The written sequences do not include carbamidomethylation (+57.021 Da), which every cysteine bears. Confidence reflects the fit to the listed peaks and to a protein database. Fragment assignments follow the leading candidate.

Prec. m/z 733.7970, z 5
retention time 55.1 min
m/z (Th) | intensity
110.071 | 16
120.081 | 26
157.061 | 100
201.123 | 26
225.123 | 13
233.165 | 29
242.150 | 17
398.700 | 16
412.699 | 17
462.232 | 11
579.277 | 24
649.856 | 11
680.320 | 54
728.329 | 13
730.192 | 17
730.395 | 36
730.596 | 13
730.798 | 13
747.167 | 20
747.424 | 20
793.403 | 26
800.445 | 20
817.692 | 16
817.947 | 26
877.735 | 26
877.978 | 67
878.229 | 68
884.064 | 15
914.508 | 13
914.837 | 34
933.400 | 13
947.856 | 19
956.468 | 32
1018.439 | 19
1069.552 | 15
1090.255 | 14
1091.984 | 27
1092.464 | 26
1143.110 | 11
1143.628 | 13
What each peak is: y5 = 579.28, y6 +T = 680.32, y7 +L = 793.40, y8 +Y = 956.47, y9 +L = 1069.55, y19++ = 1143.11, y23+++ = 914.51, precursor-H2O^5 = 730.19, precursor-NH3^5 = 730.40, imm. H = 110.07, imm. F = 120.08, precursor-NH3^5 M+1 = 730.60, precursor-NH3^5 M+2 = 730.80, y23+++ M+1 = 914.84
Candidate sequences:
* (+42.01)-DLQTSTHVETLLTFSALKRHFKLYLTSSTER 60%
Precursor neutral mass: 3663.949 Da

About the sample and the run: Sample organism: Homo sapiens. Proteolysis was carried out with trypsin. MS2 fragmentation method: HCD.